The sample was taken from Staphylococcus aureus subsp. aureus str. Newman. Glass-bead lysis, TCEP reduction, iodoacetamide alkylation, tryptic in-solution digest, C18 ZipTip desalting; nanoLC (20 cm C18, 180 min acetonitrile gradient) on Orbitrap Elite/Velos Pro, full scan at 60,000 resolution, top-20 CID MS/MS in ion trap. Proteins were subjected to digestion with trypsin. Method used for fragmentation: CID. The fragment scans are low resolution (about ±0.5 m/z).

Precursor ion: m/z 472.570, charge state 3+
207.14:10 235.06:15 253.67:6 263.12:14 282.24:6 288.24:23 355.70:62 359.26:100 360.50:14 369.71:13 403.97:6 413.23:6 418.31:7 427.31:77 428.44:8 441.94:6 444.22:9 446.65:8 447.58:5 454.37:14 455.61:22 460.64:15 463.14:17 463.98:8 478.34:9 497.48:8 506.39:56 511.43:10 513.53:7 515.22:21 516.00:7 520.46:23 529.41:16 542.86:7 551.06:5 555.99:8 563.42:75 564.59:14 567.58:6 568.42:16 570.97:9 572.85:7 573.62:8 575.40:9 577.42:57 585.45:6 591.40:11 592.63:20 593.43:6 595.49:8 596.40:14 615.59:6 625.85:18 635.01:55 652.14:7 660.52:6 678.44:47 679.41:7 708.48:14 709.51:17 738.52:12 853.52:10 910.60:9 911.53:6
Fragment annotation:
mz,ion
288.24,y2
359.26,y3
506.39,y4
253.67,y4^2
563.42,y5
282.24,y5^2
678.44,y6
513.53,y9^2
577.42,y10^2
635.01,y11^2
263.12,b2
478.34,b4
575.40,b5
738.52,b6
369.71,b6^2
853.52,b7
427.31,b7^2
910.60,b8
529.41,b9^2
520.46,b9-H2O^2
564.59,y5 isotope
679.41,y6 isotope
911.53,b8 isotope
Suggested sequence: FDKSPYDGFAIR [very high, 99%]
Molecular formula: C66H94N16O19 | Bond coverage: 10 of 11 | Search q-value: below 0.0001 | From protein: Molybdopterin molybdenumtransferase (moeA, P65407) | Protein positions: 53-64 | Observed mass: 1414.688 Da | Residues the ladder does not order: I11-R12